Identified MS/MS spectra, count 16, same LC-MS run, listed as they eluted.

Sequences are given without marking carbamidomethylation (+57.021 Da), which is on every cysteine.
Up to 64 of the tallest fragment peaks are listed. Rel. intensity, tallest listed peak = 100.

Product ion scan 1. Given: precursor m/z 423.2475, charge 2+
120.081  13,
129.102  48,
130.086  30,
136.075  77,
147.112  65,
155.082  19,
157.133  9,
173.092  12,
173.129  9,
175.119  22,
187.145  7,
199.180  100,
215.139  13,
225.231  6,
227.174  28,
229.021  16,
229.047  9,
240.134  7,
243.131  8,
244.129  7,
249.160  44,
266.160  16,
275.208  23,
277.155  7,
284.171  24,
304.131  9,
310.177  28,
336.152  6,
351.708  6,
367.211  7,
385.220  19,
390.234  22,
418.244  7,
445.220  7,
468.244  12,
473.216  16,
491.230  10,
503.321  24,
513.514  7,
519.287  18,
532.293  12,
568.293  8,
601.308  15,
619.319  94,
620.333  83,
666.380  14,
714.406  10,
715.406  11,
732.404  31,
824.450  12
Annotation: 147.112 is y1 +K, 284.171 is y2 +H, 385.220 is y3 +T, 532.293 is y4 +F, 619.319 is y5 +S, 732.404 is y6 +L, 227.174 is b2 +LL, 129.102 is y1-H2O, 130.086 is y1-NH3, 266.160 is y2-H2O, 367.211 is y3-H2O, 601.308 is y5-H2O, 199.180 is a2, 473.216 is SFTH internal, 120.081 is F immonium
Peptide call: LLSFTHK
ID confidence: 99%
Formula: C40H64N10O10
Neutral mass: 844.480 Da

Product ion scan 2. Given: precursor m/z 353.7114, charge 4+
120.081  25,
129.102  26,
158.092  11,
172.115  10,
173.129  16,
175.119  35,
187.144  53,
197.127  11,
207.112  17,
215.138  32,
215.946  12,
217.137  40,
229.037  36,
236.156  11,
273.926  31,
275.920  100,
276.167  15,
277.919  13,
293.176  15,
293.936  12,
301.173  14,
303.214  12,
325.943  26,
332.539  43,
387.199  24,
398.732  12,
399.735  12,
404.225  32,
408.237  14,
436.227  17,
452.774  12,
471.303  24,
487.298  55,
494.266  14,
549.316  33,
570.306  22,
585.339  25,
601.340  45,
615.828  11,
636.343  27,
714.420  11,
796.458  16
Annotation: 175.119 is y1 +R, 276.167 is y2 +T, 404.225 is y3 +Q, 129.102 is b2^2 +KK, 796.458 is b7, 398.732 is b7^2, 158.092 is y1-NH3, 387.199 is y3-NH3
Peptide call: KKIEPEAVLQTR
ID confidence: 90%
Formula: C62H110N18O19
Neutral mass: 1410.816 Da

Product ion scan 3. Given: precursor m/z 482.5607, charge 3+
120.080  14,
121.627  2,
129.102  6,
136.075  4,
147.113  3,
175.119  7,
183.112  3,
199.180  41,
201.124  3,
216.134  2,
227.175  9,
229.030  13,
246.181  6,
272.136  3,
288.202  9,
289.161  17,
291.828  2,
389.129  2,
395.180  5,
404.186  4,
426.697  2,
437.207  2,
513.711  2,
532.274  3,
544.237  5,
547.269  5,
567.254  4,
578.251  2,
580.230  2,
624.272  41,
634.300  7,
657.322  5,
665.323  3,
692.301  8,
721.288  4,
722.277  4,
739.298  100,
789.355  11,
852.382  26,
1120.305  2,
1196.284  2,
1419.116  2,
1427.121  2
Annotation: 175.119 is y1 +R, 288.202 is y2 +L, 532.274 is y4 +ED, 692.301 is y5 +C, 789.355 is y6 +P, 395.180 is y6^2, 544.237 is b5, 657.322 is b6 +L, 513.711 is b9-NH3^2
Peptide call: DEKGNLPCEDLR
ID confidence: 90%
Formula: C58H96N18O23S
Neutral mass: 1444.660 Da
Probable second peptide in the scan: LLDGYDNR [z=2] - 227.175 is b2, 289.161 is y2, 404.186 is y3, 567.254 is y4, 624.272 is y5, 739.298 is y6, 852.382 is y7

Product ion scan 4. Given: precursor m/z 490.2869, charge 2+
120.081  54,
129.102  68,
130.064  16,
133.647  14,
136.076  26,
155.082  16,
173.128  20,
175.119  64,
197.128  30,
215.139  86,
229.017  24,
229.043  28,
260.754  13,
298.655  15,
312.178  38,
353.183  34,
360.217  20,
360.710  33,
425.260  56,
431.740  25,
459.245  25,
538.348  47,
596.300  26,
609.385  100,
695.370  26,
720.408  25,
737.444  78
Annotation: 175.119 is y1 +R, 312.178 is y2 +H, 425.260 is y3 +L, 538.348 is y4 +L, 609.385 is y5 +A, 737.444 is y6 +Q, 720.408 is y6-NH3, 360.710 is y6-NH3^2, 353.183 is b3-H2O, 215.139 is a2
Peptide call: ELQALLHR
ID confidence: 99%
Formula: C43H74N14O12
Neutral mass: 978.559 Da

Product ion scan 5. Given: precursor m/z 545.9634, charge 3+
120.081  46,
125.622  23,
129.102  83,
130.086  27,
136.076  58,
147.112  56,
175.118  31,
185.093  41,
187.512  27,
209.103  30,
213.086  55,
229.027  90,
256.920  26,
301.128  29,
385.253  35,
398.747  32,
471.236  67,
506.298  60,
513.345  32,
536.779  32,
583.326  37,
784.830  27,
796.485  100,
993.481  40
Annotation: 175.118 is y1 +R, 385.253 is y3 +PI, 513.345 is y4 +K, 796.485 is y6 +PW, 398.747 is y6^2, 583.326 is y10^2, 209.103 is b2 +HA, 471.236 is b4 +YV, 136.076 is Y immonium
Peptide call: HAYVPNSAPWKPIR
ID confidence: 90%
Formula: C77H114N22O18
Neutral mass: 1634.868 Da

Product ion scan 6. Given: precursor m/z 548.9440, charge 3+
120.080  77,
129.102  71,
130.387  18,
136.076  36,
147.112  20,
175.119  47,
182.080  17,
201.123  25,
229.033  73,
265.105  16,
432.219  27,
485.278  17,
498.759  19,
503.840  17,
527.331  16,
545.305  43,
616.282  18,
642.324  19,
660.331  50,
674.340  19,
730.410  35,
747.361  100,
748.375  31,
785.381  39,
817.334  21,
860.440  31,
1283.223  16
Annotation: 175.119 is y1 +R, 432.219 is y3 +EQ, 545.305 is y4 +L, 660.331 is y5 +D, 747.361 is y6 +S, 860.440 is y7 +L, 785.381 is b7, 642.324 is y5-H2O
Peptide call: NKDLEGQLSDLEQR
ID confidence: 90%
Formula: C67H113N21O27
Neutral mass: 1643.810 Da

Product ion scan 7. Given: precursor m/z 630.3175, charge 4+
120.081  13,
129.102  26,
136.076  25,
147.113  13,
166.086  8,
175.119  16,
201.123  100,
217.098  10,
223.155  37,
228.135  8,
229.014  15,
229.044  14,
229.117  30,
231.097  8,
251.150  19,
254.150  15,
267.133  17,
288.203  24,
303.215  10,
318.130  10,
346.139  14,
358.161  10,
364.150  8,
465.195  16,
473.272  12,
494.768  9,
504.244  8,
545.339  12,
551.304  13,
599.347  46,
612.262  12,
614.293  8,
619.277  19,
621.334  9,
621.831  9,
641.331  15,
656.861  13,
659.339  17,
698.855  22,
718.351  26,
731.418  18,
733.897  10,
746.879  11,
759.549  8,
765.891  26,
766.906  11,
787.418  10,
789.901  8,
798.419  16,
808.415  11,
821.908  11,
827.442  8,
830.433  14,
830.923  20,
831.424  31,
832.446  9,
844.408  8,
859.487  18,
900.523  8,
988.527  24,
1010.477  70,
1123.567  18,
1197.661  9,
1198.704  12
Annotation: 175.119 is y1 +R, 504.244 is y4 +NSQ, 619.277 is y5 +D, 718.351 is y6 +V, 831.424 is y7 +I, 641.331 is b12^2, 698.855 is b13^2 +D, 844.408 is b15^2 +YQ, 136.076 is Y immonium
Peptide call: KTATQTGHTLLEDYQIVDNSQR
ID confidence: 90%
Formula: C106H172N32O39
Neutral mass: 2517.241 Da

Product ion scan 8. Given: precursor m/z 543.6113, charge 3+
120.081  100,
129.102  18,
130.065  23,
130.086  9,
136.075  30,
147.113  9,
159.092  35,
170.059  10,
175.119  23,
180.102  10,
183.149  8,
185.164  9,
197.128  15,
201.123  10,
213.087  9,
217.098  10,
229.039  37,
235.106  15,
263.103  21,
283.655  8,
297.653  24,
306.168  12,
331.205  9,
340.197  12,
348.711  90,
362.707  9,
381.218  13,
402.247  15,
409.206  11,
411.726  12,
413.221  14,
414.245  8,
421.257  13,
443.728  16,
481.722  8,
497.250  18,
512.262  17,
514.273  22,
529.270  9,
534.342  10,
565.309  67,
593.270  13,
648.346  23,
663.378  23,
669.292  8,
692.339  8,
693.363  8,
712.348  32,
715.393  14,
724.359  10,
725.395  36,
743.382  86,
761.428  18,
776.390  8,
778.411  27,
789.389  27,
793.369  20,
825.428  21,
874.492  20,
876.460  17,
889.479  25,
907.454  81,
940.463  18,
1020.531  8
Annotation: 175.119 is y1 +R, 593.270 is y5, 692.339 is y6 +V, 789.389 is y7 +P, 443.728 is y8^2 +P, 743.382 is b7, 414.245 is y4-CH4SO, 529.270 is y5-CH4SO, 725.395 is y7-CH4SO, 411.726 is y8-CH4SO^2, 306.168 is b5-H2O^2, 409.206 is PPVD internal, 120.081 is F immonium
Peptide call: LRPDFGGPPVDVGM[+15.9949]R
ID confidence: 90%
Formula: C71H113N21O21S
Neutral mass: 1627.812 Da
Probable second peptide in the scan: RKDNPIEDELVFR [z=3] - 421.257 is y3, 514.273 is b4, 534.342 is y4, 663.378 is y5, 778.411 is y6, 907.454 is y7, 1020.531 is y8

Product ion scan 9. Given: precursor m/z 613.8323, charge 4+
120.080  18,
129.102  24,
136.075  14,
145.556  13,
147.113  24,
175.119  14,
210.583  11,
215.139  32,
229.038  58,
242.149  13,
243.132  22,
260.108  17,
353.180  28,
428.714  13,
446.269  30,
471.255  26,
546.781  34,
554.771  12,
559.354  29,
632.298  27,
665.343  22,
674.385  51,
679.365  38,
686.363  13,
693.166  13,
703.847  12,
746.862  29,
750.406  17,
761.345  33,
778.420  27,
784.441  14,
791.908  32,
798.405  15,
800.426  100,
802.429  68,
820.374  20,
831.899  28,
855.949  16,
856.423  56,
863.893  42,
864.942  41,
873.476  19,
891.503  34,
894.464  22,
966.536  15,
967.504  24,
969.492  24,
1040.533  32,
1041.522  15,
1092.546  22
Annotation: 175.119 is y1 +R, 679.365 is y6, 750.406 is y7 +A, 894.464 is y9 +GS, 1092.546 is y11 +PT, 546.781 is y11^2, 665.343 is b7, 778.420 is b8 +L, 891.503 is b9 +L
Peptide call: RPGPAGELLLQDIPTGSAPAAQHR
ID confidence: 90%
Formula: C106H174N34O33
Neutral mass: 2451.300 Da
Probable second peptide in the scan: LEVERDNLAQDLATVR [z=3] - 243.132 is b2, 559.354 is y5, 674.385 is y6, 873.476 is y8, 1040.533 is b9

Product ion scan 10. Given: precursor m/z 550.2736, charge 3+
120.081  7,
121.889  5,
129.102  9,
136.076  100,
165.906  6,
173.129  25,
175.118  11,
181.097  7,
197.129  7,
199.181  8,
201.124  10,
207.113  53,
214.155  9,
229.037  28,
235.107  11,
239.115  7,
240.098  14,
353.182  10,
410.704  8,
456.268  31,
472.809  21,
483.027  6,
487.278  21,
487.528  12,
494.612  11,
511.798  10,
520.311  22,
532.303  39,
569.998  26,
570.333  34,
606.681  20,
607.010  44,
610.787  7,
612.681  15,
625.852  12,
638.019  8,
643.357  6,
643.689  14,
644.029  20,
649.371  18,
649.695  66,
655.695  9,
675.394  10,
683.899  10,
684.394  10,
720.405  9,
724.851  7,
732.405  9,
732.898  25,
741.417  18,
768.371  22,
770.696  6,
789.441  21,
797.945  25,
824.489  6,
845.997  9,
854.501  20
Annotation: 175.118 is y1 +R, 410.704 is y6^2, 610.787 is y9^2 +VWD, 724.851 is y11^2 +VE, 768.371 is y12^2 +S, 201.124 is b2 +LS, 173.129 is a2
Peptide call: LSVEVWDWDRTSR
ID confidence: 90%
Formula: C73H109N21O23
Neutral mass: 1647.799 Da

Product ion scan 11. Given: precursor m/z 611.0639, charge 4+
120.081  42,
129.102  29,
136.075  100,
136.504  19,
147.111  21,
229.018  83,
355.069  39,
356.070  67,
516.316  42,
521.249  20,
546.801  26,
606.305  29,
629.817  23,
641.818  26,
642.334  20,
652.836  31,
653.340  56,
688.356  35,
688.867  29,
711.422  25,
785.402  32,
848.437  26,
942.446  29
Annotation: 147.111 is y1 +K, 516.316 is y5, 711.422 is b6, 546.801 is b9^2 +PHF, 652.836 is b11^2 +PD, 688.356 is b12^2 +A, 129.102 is y1-H2O, 120.081 is F immonium, 136.075 is Y immonium
Peptide call: RAIELQPHFPDAYCNLANALK
ID confidence: 90%
Formula: C109H169N31O31S
Neutral mass: 2440.226 Da

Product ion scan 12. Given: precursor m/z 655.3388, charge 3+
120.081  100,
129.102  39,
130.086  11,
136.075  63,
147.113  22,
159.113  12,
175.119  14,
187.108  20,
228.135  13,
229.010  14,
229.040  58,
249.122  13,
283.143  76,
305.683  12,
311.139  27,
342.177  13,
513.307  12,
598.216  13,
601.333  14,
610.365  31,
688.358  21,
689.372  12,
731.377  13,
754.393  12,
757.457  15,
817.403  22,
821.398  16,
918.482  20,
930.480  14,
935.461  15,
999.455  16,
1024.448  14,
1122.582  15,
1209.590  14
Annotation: 175.119 is y1 +R, 601.333 is y5, 688.358 is y6 +S, 817.403 is y7 +E, 930.480 is y8 +L, 918.482 is y16^2, 731.377 is b6, 935.461 is b8 +FG, 120.081 is F immonium
Peptide call: KM[+15.9949]IDQVFGVLESPELSR
ID confidence: 90%
Formula: C86H142N22O28S
Neutral mass: 1962.995 Da

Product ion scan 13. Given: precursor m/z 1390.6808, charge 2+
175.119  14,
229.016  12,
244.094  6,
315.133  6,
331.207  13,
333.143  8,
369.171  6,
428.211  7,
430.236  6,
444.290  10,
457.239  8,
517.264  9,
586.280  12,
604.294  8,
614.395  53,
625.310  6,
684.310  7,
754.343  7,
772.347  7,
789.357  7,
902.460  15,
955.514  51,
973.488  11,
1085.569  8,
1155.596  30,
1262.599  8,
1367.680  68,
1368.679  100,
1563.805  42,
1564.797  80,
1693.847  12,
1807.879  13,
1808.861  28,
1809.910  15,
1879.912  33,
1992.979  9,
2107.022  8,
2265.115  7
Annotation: 175.119 is y1 +R, 331.207 is y3 +GV, 444.290 is y4 +L, 614.395 is y6 +GL, 955.514 is y9 +PED, 1155.596 is y11 +AE, 1367.680 is y13 +PD, 1563.805 is y15 +PV, 1807.879 is y17 +DE, 333.143 is b4, 517.264 is b6 +LA, 604.294 is b7 +S, 902.460 is b10 +ANL, 973.488 is b11 +A, 244.094 is b3-H2O, 315.133 is b4-H2O, 428.211 is b5-H2O, 586.280 is b7-H2O, 772.347 is b9-NH3, 1368.679 is y13+i
Peptide call: SSSALASANLADEPVPDAEPEDGLLGVR
ID confidence: 90%
Formula: C117H190N32O46
Neutral mass: 2779.347 Da

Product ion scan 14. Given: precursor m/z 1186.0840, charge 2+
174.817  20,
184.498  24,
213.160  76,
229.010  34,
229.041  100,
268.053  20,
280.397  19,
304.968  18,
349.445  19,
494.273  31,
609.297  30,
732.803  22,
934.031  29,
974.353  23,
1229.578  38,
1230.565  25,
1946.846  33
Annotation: 494.273 is y4, 609.297 is y5 +D, 1229.578 is y10, 1946.846 is y17, 213.160 is b2 +VL
Peptide call: VLVIGCGNSELSEQLYDVGYR
ID confidence: 90%
Formula: C103H163N27O35S
Neutral mass: 2370.153 Da

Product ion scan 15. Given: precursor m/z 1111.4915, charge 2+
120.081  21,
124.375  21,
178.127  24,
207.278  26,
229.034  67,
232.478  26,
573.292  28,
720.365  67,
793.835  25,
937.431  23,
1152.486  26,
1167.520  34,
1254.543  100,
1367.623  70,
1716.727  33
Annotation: 573.292 is y5, 720.365 is y6 +F, 1167.520 is y10, 1254.543 is y11 +S, 1367.623 is y12 +I, 1716.727 is y15 +DSF, 120.081 is F immonium
Peptide call: SMSSIDSFISCATDFPEATR
ID confidence: 90%
Formula: C93H144N24O35S2
Neutral mass: 2220.968 Da

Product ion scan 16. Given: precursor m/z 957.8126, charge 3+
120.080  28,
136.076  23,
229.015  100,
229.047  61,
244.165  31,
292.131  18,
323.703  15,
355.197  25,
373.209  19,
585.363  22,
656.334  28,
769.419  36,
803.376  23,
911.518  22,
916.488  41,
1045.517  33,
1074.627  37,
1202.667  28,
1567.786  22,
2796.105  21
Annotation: 244.165 is y2 +PK, 373.209 is y3 +E, 585.363 is y5 +LV, 1074.627 is y9, 1202.667 is y10 +Q, 656.334 is b5, 769.419 is b6 +L, 916.488 is b7 +F, 1045.517 is b8 +E, 355.197 is y3-H2O, 292.131 is QY internal, 120.080 is F immonium, 136.076 is Y immonium
Peptide call: ERLEQLFEM[+15.9949]ADQYQYQVVLVEPK
ID confidence: 90%
Formula: C129H199N31O41S
Neutral mass: 2870.416 Da

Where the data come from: The sample was taken from Homo sapiens. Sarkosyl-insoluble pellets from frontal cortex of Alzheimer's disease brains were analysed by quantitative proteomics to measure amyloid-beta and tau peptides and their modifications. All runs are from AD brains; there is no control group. 1% sarkosyl extraction of frontal cortex, 100,000g pellet, trypsin or Lys-N digestion, stable isotope labelled standards, label-free LC-MS/MS on Orbitrap. The sample: material: frontal cortex; clinical group: Alzheimer's disease. The digestion used trypsin. Instrument used: Orbitrap Eclipse. Fragmentation used: HCD.